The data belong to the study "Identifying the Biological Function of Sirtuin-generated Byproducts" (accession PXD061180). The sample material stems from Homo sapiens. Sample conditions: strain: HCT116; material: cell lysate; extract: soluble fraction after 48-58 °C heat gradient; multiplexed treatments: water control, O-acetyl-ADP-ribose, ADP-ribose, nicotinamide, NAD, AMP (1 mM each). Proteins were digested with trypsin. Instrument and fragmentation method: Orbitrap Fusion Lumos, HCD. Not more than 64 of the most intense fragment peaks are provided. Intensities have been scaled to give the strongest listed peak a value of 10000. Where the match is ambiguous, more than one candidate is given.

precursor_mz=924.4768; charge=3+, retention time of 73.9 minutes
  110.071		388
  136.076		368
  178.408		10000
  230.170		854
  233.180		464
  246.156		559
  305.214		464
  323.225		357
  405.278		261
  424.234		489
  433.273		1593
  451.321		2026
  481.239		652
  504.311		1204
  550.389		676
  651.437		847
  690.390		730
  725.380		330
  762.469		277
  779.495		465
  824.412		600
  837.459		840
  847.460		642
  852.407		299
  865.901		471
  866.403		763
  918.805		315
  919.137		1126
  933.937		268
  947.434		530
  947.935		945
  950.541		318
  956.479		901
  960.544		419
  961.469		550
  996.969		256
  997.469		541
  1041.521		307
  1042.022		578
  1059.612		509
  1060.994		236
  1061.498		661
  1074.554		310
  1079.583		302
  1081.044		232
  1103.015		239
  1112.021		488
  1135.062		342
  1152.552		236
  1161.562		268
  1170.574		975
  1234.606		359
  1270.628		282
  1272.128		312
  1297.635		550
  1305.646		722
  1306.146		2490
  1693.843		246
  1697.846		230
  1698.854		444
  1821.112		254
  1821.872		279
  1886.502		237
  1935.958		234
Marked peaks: {"451.32": "y1", "550.39": "y2", "651.44": "y3", "779.50": "y4", "725.38": "y9++", "1821.87": "y12", "1041.52": "y14++", "433.27": "b1", "504.31": "b2", "690.39": "b3", "837.46": "b4", "950.54": "b5", "1079.58": "b6", "762.47": "y4-NH3", "1161.56": "y16-NH3++", "1305.65": "b8-NH3", "405.28": "a1", "918.81": "precursor-NH3+++", "136.08": "Imm-Y", "305.21": "intact tag", "1042.02": "y14++ 13C"}
Peptide call: (tmtpro)-QAWFIENEEQEYVQTVK(tmtpro) and a sodium ion in place of a proton (+21.982 Da), position not fixed by the fragments - fairly high, 90%
Protein: Annexin A1 (ANXA1, P04083) | Taxon: Homo sapiens | Observed mass: 2770.409 Da